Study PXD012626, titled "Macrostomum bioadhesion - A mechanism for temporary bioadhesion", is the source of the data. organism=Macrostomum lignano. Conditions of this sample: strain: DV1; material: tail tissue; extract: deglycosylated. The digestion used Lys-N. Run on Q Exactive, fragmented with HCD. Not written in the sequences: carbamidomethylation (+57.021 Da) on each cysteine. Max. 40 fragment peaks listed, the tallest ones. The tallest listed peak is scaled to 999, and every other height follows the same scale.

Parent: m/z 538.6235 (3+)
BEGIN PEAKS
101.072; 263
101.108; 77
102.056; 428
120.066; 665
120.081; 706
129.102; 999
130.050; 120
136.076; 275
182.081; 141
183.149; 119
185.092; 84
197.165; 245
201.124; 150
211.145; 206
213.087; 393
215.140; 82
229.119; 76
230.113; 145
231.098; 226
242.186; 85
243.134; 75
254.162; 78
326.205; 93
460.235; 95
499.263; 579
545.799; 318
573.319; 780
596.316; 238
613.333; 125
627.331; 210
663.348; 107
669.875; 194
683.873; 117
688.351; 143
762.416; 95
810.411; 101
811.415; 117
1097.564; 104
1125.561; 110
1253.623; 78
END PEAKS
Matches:
1. KIETSEFVRYLQT - high
Monoisotopic mass: 1612.8461 Da | Bonds covered: 6 of 12 | Neutral mass: 1612.849 Da | Residues the ladder does not order: K1-I2, E3-E6, F7-R9
Annotation:
BEGIN PEAKS
101.072; 263 immonium Q
101.108; 77 a1
102.056; 428 y1-18
120.066; 665 y1
120.081; 706 immonium F
129.102; 999 n/a
130.050; 120 n/a
136.076; 275 immonium Y
182.081; 141 n/a
183.149; 119 n/a
185.092; 84 n/a
197.165; 245 n/a
201.124; 150 n/a
211.145; 206 n/a
213.087; 393 n/a
215.140; 82 int. IE-28
229.119; 76 n/a
230.113; 145 y2-18
231.098; 226 y2-17
242.186; 85 b2
243.134; 75 int. IE
254.162; 78 n/a
326.205; 93 n/a
460.235; 95 n/a
499.263; 579 n/a
545.799; 318 b9^2+
573.319; 780 n/a
596.316; 238 n/a
613.333; 125 n/a
627.331; 210 b10^2+
663.348; 107 y5-17
669.875; 194 n/a
683.873; 117 b11^2+
688.351; 143 b6
762.416; 95 y6-17
810.411; 101 n/a
811.415; 117 n/a
1097.564; 104 n/a
1125.561; 110 y9-17
1253.623; 78 n/a
END PEAKS